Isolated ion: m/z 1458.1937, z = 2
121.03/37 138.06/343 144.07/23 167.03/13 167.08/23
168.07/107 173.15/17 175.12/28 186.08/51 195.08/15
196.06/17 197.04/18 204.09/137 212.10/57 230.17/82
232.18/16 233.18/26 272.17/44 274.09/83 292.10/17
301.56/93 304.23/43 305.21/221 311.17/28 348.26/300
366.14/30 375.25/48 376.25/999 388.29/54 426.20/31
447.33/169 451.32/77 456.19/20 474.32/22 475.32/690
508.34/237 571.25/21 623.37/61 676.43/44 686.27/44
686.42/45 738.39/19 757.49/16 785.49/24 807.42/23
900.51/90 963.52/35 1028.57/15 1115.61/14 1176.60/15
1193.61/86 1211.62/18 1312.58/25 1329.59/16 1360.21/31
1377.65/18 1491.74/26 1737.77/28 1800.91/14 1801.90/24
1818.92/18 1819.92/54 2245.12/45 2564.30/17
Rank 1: [+304.2071]-AVPNVDAGSIIS[+79.9663]DTERS[+79.9663]DDGK[+304.2071] at M+1 - 0.90
Formula: C103[13C]14H196N28[15N]4O49P2
Share of listed intensity explained: 64%
Bonds covered: 11 of 20
Source protein: Neurobeachin (Nbea, Q9EPN1)
Residues: 1241-1261
Species: Mus musculus
Labelled peaks:
121.03/37 [?] 138.06/343 [?] 144.07/23 [?] 167.03/13 [?] 167.08/23 [?]
168.07/107 [?] 173.15/17 [?] 175.12/28 [?] 186.08/51 [?] 195.08/15 [?]
196.06/17 [?] 197.04/18 [?] 204.09/137 [?] 212.10/57 [int. PN] 230.17/82 [?]
232.18/16 [?] 233.18/26 [?] 272.17/44 [?] 274.09/83 [?] 292.10/17 [?]
301.56/93 [?] 304.23/43 [?] 305.21/221 [tag ion] 311.17/28 [int. VPN] 348.26/300 [a1]
366.14/30 [?] 375.25/48 [?] 376.25/999 [b1] 388.29/54 [?] 426.20/31 [int. PNVD]
447.33/169 [a2] 451.32/77 [y1] 456.19/20 [?] 474.32/22 [?] 475.32/690 [b2]
508.34/237 [y2] 571.25/21 [?] 623.37/61 [y3] 676.43/44 [?] 686.27/44 [?]
686.42/45 [b4] 738.39/19 [y4] 757.49/16 [a5] 785.49/24 [b5] 807.42/23 [y5-H3PO4]
900.51/90 [b6] 963.52/35 [y6-H3PO4] 1028.57/15 [b8] 1115.61/14 [b9] 1176.60/15 [?]
1193.61/86 [y8-H3PO4] 1211.62/18 [?] 1312.58/25 [?] 1329.59/16 [?] 1360.21/31 [?]
1377.65/18 [?] 1491.74/26 [b12-NH3] 1737.77/28 [?] 1800.91/14 [?] 1801.90/24 [?]
1818.92/18 [?] 1819.92/54 [?] 2245.12/45 [?] 2564.30/17 [?]

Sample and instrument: Sampled organism(s): Mus musculus. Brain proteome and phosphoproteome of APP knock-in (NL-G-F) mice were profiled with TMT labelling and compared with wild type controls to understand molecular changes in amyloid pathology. Brains lysed, digested, labeled with 16 TMT tags and pooled; basic pH RP fractionation, 95% phosphopeptide enrichment and 5% whole proteome; nano-LC 2.5 h (proteome) or 4 h (phospho) gradient on Q Exactive HF. Conditions of this sample: material: brain. Protease: trypsin. Spectra from Q Exactive HF, fragmentation method HCD.